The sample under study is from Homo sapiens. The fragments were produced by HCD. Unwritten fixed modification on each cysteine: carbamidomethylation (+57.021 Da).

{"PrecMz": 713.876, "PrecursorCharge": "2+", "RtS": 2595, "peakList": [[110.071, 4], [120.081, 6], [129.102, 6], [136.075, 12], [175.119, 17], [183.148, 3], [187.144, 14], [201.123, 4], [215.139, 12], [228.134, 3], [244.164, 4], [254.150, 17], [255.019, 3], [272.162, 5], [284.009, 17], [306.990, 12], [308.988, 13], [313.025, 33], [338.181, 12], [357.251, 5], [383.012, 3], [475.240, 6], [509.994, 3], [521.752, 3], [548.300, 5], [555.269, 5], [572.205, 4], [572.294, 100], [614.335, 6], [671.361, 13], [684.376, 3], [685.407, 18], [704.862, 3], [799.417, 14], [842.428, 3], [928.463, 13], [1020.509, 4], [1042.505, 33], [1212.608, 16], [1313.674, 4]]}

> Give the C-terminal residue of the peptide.
Arginine, symbol R.

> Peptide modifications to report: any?
The answer is no.

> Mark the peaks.
110.07 immonium H, 136.08 immonium Y, 175.12 y1, 187.14 a2, 215.14 b2, 228.13 int LN, 244.16 a3, 254.15 b3-H2O, 272.16 b3, 338.18 y2, 475.24 y3, 521.75 y8++, 555.27 y4-NH3, 572.29 y4, 671.36 y5, 799.42 y6, 928.46 y7, 1042.51 y8, 1212.61 y10

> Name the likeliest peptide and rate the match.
{"LTGLNEQVPHYR": "99%"}

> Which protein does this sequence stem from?
Casein kinase II subunit beta (CSNK2B, P67870), residues 36 to 47.

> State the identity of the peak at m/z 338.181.
m/z 338.181 is assigned as y2, that is, the last 2 residues (YR), charge 1+.